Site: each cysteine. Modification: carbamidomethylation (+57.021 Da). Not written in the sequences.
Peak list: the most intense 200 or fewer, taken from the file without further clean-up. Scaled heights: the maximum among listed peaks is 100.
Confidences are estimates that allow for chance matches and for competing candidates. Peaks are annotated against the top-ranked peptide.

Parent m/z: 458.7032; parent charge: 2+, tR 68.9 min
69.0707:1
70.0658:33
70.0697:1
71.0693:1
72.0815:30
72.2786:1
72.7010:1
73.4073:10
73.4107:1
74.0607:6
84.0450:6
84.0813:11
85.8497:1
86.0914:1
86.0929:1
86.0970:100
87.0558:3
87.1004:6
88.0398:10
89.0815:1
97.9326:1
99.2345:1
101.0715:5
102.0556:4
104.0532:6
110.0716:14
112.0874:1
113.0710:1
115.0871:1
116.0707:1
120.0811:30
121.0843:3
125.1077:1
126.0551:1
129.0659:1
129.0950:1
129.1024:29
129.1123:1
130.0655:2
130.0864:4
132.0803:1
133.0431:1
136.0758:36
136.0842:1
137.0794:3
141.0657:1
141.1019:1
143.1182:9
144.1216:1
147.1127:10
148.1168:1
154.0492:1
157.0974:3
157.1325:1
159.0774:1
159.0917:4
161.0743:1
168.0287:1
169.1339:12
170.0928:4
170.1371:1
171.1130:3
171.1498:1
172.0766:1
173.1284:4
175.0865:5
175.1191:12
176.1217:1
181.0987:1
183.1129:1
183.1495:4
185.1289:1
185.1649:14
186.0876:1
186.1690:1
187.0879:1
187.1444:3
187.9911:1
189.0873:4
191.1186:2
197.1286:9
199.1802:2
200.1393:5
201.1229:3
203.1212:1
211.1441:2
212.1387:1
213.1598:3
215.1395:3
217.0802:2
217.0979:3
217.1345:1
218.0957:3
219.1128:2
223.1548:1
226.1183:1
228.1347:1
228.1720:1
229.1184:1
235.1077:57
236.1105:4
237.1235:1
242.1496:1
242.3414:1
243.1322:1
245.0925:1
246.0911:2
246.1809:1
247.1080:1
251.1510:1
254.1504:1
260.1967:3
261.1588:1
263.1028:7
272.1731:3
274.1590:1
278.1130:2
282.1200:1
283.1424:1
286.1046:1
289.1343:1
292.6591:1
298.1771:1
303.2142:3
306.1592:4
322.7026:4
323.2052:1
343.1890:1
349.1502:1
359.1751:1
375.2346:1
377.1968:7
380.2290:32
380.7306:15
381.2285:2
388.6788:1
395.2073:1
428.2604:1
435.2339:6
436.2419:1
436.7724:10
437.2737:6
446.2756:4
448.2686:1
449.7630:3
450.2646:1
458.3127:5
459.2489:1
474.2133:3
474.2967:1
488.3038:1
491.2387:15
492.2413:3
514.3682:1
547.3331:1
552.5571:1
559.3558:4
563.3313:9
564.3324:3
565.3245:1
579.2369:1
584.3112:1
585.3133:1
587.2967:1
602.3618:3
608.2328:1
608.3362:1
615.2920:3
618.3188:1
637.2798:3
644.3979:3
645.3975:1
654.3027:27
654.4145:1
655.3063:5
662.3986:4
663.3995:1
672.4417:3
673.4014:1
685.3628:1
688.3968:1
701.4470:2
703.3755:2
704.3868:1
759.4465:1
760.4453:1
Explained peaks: 175.12 (y1 +R), 306.16 (y2 +M), 377.20 (y3 +A), 491.24 (y4 +N), 654.30 (y5 +Y), 263.10 (b2 +DF), 289.13 (y2-NH3), 474.21 (y4-NH3), 637.28 (y5-NH3), 245.09 (b2-H2O), 88.04 (a1), 235.11 (a2), 349.15 (int. YNA), 87.06 (immonium N), 104.05 (immonium M), 112.09 (immonium R-NH3), 120.08 (immonium F), 129.11 (immonium R), 136.08 (immonium Y), 121.08 (immonium F M+1), 137.08 (immonium Y M+1), 176.12 (y1 M+1), 236.11 (a2 M+1), 492.24 (y4 M+1), 655.31 (y5 M+1)
Interpretation: DFYNAMR, almost certain, 98%
Modified residues: none
Chemical formula: C40H57N11O12S
Precursor mass error: +1.0 ppm
Share of listed intensity explained: 29%
Source protein: 2-hydroxyacyl-CoA lyase 2 (NEMVEDRAFT_v1g168076, A7S9N4)
Taxon: Nematostella vectensis
Precursor neutral mass: 915.392 Da

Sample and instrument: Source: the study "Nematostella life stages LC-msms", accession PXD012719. The sample is from Nematostella vectensis. Peptides were produced with trypsin as the protease. Mass spectrometer Q Exactive, fragmentation HCD.